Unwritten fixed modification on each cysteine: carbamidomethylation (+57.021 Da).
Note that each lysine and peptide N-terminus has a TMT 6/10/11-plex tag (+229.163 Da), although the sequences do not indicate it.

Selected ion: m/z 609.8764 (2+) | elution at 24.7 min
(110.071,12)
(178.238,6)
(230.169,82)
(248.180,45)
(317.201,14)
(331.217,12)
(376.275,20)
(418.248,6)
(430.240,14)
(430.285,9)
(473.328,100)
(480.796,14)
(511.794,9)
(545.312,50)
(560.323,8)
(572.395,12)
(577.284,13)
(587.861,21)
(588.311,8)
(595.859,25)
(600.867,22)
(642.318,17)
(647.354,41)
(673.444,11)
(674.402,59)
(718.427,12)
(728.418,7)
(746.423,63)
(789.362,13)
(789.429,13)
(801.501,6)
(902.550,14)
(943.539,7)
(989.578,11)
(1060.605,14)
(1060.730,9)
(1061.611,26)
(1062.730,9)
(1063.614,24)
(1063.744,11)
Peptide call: STQTVPK
Assignment confidence: firm
Elemental formula: C48[13C]8H97N11[15N]2O16
Error: -0.2 ppm
Intensity explained: 47%
Protein: Microtubule-associated protein (MAP4, A0ABI8AQJ9)
Organism: Felis catus
Fragment assignments:
376.275  y1
473.328  y2
572.395  y3
673.444  y4
801.501  y5
902.550  y6
317.201  b1
418.248  b2
647.354  b4
746.423  b5
728.418  b5-18
718.427  a5
600.867  precursor-18^2+
230.169  intact tag

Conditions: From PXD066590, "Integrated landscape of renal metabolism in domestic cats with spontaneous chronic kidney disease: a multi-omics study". organism=Felis catus. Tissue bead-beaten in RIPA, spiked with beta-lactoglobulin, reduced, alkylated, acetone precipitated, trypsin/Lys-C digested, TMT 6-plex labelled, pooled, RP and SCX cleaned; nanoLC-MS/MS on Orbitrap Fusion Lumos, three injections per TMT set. Sample conditions: material: kidney cortex. enzyme=trypsin. Data acquired on Orbitrap Fusion Lumos.